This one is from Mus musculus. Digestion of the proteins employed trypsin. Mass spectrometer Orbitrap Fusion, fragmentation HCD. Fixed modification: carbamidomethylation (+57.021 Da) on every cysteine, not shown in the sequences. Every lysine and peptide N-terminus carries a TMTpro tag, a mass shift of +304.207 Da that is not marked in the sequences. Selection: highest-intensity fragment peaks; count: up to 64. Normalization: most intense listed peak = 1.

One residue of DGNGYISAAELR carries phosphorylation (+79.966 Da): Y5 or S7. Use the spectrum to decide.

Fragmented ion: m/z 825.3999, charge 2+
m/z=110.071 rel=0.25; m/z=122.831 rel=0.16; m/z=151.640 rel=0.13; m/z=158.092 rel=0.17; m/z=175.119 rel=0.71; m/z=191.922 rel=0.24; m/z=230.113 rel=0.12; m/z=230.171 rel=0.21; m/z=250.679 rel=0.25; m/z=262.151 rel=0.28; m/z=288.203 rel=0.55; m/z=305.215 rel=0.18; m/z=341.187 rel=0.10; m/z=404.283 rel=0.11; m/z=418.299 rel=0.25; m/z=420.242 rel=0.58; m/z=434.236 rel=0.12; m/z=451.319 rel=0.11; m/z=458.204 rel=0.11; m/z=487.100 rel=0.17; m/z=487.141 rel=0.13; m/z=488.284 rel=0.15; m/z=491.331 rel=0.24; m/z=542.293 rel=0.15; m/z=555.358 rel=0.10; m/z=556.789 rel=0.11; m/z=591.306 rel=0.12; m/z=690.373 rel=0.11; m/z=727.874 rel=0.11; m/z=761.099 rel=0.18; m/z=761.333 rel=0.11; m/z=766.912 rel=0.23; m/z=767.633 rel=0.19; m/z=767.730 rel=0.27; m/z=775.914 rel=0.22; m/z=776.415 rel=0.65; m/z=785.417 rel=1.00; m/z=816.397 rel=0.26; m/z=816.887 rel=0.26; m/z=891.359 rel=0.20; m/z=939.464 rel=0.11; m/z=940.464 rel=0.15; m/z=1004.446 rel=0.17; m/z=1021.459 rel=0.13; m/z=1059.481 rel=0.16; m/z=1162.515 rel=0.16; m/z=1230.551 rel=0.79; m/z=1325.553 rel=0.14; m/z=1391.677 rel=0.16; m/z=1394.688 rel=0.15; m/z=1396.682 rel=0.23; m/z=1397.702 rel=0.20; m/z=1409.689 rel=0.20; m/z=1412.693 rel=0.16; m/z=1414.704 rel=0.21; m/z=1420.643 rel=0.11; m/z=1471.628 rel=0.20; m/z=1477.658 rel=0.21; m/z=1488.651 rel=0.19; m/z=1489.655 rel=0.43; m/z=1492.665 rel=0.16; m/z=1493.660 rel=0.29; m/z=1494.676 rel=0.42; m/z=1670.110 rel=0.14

Site: Y5. Peptide: DGNGY[+79.9663]ISAAELR. The modification must be on Y5, not on S7, to fit b5 at 891.359 and b6 at 1004.446.

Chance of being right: 99%
Interpreted peaks:
m/z 175.119: y1
m/z 288.203: y2
m/z 488.284: y4
m/z 1059.481: y9
m/z 1230.551: y11
m/z 420.242: b1
m/z 591.306: b3
m/z 891.359: b5
m/z 1004.446: b6
m/z 1162.515: b8
m/z 158.092: y1-NH3
m/z 542.293: y5-NH3
m/z 776.415: precursor-H3PO4++
m/z 816.397: precursor-H2O++
m/z 816.887: precursor-NH3++
m/z 230.113: internal-SAA
m/z 305.215: tag ion